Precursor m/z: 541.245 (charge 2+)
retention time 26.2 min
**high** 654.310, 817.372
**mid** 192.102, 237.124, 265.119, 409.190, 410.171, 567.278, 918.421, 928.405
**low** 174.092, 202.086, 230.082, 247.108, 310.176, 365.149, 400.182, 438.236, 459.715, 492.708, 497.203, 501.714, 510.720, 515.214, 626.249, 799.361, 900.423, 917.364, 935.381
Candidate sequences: {"YTYSEQYK": "99%"}
Formula: C50H68N10O17
Intensity explained: 84%
Bonds covered: 7 of 7
Protein match: Merozoite surface protein MSA180 (PF3D7_1014100, Q8IJQ4)
Position in protein: 645-652
Measured neutral mass: 1080.475 Da
Cleavage: one end was not made by the enzyme
Fragment assignments: 310.176 [y2] | 438.236 [y3] | 567.278 [y4] | 654.310 [y5] | 817.372 [y6] | 409.190 [y6(2+)] | 918.421 [y7] | 459.715 [y7(2+)] | 265.119 [b2] | 515.214 [b4] | 935.381 [b7] | 799.361 [y6-18] | 247.108 [b2-18] | 410.171 [b3-18] | 497.203 [b4-18] | 626.249 [b5-18] | 917.364 [b7-18] | 237.124 [a2]

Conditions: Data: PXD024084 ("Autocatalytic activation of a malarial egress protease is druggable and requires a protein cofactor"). The sample was obtained from Plasmodium falciparum 3D7. The sample: material: schizonts (in human erythrocytes); extract: anti-HA immunoprecipitate, SDS-PAGE gel band; fraction: gel band I. Digestion enzyme: trypsin. Acquisition details: instrument Orbitrap Fusion Lumos, fragmentation CID.